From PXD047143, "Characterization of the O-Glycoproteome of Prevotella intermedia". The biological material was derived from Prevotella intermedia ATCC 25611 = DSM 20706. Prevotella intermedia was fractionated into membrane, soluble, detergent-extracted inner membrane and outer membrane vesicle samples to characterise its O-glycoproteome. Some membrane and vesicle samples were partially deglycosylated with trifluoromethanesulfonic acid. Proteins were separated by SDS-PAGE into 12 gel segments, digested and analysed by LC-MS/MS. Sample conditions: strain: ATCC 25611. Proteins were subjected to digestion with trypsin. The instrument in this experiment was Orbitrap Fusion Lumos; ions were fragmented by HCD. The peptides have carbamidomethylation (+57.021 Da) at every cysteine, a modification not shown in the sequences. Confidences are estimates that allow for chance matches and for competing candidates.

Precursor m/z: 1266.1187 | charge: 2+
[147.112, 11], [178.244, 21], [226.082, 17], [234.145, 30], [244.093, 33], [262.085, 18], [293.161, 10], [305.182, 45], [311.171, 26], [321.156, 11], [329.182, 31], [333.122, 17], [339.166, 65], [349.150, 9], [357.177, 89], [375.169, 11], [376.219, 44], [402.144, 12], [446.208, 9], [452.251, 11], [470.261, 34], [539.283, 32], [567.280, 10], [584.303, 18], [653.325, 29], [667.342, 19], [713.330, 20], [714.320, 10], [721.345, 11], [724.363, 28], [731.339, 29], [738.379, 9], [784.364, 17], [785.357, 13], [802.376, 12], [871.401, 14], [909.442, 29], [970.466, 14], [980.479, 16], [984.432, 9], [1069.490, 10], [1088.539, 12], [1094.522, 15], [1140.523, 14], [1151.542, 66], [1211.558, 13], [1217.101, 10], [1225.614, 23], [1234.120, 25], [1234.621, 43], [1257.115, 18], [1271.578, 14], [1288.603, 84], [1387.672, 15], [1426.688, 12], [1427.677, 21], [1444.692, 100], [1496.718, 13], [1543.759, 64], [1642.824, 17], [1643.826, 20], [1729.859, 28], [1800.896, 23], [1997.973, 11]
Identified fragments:
y15+	1444.692
b4+	357.177
y13+	1288.603
y12+	1151.542
b4-H2O+	339.166
y16+	1543.759
y3+	305.182
y4+	376.219
parent-CH4SO++ 13C	1234.621
b5+	470.261
b3+	244.093
y5+	539.283
a4+	329.182
y2+	234.145
y6+	653.325
b7+	731.339
y9+	909.442
y18+	1729.859
y7+	724.363
parent-CH4SO++	1234.120
b13-H2O+	1225.614
y19+	1800.896
y15-NH3+	1427.677
b7-H2O+	713.330
y17+ 13C	1643.826
b7-CH4SO+	667.342
NM(ox) internal	262.085
b6+	584.303
parent-H2O++	1257.115
b8-H2O+	784.364
NM(ox)A internal	333.122
y17+	1642.824
b3-H2O+	226.082
y10+	980.479
y11+	1094.522
y14+	1387.672
y13-NH3+	1271.578
b9-H2O+	871.401
b10-H2O+	970.466
b8+	802.376
y15-H2O+	1426.688
y21-CH4SO+	1997.973
INM(ox) internal	375.169
y1+	147.112
b5-H2O+	452.251
b6-NH3+	567.280
b8-CH4SO+	738.379
ANY internal	349.150
INM(ox)A internal	446.208
Rank 1: (ac)-GGSIINM(ox)ASVVGVHGNAGQANYAASK, probability 0.85
Modifications: acetylation on the N-terminus and oxidation on M7; Molecular formula: C106H171N33O37S; Error: -0.2 ppm; Explained intensity: 88%; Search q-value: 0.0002; Organism: Prevotella intermedia; Neutral mass: 2530.223 Da; Order not shown by the fragments: G1-S3, G18-Q19